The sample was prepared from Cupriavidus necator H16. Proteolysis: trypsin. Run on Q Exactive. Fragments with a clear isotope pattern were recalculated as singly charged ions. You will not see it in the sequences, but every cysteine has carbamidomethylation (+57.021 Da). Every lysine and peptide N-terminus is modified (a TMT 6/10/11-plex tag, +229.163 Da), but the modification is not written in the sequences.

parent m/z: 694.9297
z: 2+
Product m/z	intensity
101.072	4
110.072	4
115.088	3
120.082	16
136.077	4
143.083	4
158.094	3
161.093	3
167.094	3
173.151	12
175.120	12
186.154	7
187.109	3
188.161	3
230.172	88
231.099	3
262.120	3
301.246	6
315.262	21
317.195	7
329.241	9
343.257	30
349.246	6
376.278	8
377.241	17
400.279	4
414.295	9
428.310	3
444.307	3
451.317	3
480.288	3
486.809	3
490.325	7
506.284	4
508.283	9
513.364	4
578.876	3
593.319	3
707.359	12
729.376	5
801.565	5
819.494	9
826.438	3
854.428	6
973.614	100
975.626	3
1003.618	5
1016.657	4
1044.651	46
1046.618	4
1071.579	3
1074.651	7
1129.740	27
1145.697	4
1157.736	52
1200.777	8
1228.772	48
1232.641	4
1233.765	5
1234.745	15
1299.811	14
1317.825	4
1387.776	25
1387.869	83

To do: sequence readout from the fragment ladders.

Neutral precursor mass: 1387.845 Da, from m/z 694.9297 at charge 2+.

The b ions, taken from the N-terminus, build up from a proton (1.007):
b1 343.257: +342.250 = L/I with the terminal +229.16
b2 444.307: +101.050 = T
b3 801.565: +357.258 = K(+229.16)
b5 973.614: +172.049 = a gap (could be D + G, in either order)
b6 1044.651: +71.037 = A
b7 1157.736: +113.085 = L/I
b8 1228.772: +71.036 = A
b9 1299.811: +71.039 = A
From the end of the b ladder to the whole peptide (MH+, less water): 71.03 = A

Sequence with mass gaps: LTK<172.049>ALAAA. Each L may be isoleucine.

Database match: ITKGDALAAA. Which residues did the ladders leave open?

GD weighs 172.048, for the gap of 172.049.
Peptide mass: 1387.844 Da (calculated).

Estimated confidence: confident
Annotated peaks: 143.083 -> y2-H2O, 161.093 -> y2, 230.172 -> tag ion, 315.262 -> a1, 343.257 -> b1, 444.307 -> b2, 801.565 -> b3, 973.614 -> b5, 1016.657 -> a6, 1044.651 -> b6, 1046.618 -> y9, 1129.740 -> a7, 1157.736 -> b7, 1200.777 -> a8, 1228.772 -> b8, 1299.811 -> b9